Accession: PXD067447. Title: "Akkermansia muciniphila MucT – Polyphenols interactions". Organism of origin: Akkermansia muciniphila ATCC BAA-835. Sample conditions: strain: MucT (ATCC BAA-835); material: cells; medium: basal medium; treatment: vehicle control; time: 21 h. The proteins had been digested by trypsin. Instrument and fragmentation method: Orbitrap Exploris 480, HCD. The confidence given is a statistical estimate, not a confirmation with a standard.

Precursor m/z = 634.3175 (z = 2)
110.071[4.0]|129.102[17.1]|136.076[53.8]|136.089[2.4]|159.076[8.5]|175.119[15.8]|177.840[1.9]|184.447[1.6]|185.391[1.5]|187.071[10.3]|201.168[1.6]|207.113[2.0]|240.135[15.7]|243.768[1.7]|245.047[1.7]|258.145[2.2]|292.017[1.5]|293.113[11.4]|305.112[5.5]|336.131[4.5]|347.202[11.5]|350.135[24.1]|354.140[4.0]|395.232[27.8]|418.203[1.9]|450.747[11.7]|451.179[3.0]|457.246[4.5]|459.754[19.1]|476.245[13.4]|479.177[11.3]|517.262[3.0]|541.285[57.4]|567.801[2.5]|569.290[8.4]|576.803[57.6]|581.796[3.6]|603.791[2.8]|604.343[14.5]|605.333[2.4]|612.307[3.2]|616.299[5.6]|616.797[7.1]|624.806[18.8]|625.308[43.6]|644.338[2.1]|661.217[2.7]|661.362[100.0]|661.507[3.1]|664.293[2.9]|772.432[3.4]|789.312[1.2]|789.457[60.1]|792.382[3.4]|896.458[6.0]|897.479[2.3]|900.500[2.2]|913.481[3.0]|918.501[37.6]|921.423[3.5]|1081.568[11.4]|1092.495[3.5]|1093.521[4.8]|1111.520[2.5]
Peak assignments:
y1: 175.119
y3: 347.202
y4: 476.245
y5: 604.343
y6: 661.362
y7: 789.457
y7²⁺: 395.232
y8: 918.501
y8²⁺: 459.754
y9: 1081.568
y9²⁺: 541.285
y10²⁺: 576.803
b2: 187.071
b3: 350.135
b4: 479.177
b6: 664.293
b7: 792.382
b8: 921.423
b10: 1093.521
y6-NH3: 644.338
y7-NH3: 772.432
y8-H2O²⁺: 450.747
y10-H2O²⁺: 567.801
a2: 159.076
a4: 451.179
parent-H2O²⁺: 625.308
internal-EK-H2O: 240.135
internal-EK: 258.145
internal-YE: 293.113
Imm-Y: 136.076
Proposed sequence: DAYEKGKETAR
Confidence: 0.99
PTMs: none | Elemental formula: C53H86N16O20 | Intensity explained: 82% | From protein: Late embryogenesis abundant protein (Amuc_0882, B2UQI0) | Residues: 68-78 | Protein's organism: Akkermansia muciniphila | Order not shown by the fragments: T9-A10